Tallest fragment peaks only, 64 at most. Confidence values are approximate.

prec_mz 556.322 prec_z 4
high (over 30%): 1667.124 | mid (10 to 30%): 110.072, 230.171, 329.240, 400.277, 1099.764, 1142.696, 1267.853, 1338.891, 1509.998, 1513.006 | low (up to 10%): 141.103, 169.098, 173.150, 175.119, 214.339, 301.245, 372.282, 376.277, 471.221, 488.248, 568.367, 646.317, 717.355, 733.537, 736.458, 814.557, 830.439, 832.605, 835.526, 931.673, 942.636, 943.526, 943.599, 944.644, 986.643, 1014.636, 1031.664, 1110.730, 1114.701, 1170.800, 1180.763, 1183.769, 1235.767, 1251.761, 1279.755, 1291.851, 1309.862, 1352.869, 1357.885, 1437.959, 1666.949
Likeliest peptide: (+229.16)-AGK(+229.16)VEAQHILASAPTDR
Assignment confidence: confident, 99%
Modified residues: a TMT 6/10/11-plex tag on the N-terminus and a TMT 6/10/11-plex tag on K3
Molecular formula: C91[13C]8H166N26[15N]2O29
Calculated monoisotopic mass: 2221.2585 Da
Bonds covered: 10 of 16
Organism: Homo sapiens
Measured neutral mass: 2221.259 Da
Residues the ladder does not order: A1-V4, S12-A13, P14-D16
What each peak is:
| m/z | ion |
|---|---|
| 110.07 | immonium H |
| 175.12 | y1 |
| 230.17 | intact tag |
| 471.22 | y4-NH3 |
| 488.25 | y4 |
| 646.32 | y6 |
| 717.36 | y7 |
| 814.56 | b4 |
| 830.44 | y8 |
| 943.53 | y9 |
| 943.60 | b5 |
| 986.64 | a6 |
| 1014.64 | b6 |
| 1114.70 | a7 |
| 1142.70 | b7 |
| 1251.76 | a8 |
| 1279.76 | b8 |

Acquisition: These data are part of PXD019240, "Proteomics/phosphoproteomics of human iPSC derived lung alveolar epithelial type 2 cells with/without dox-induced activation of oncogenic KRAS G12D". Species sampled: Homo sapiens. The sample was digested using trypsin. For these measurements the instrument was Q Exactive HF-X. Where isotope peaks gave a fragment's charge, it was converted to its singly charged m/z.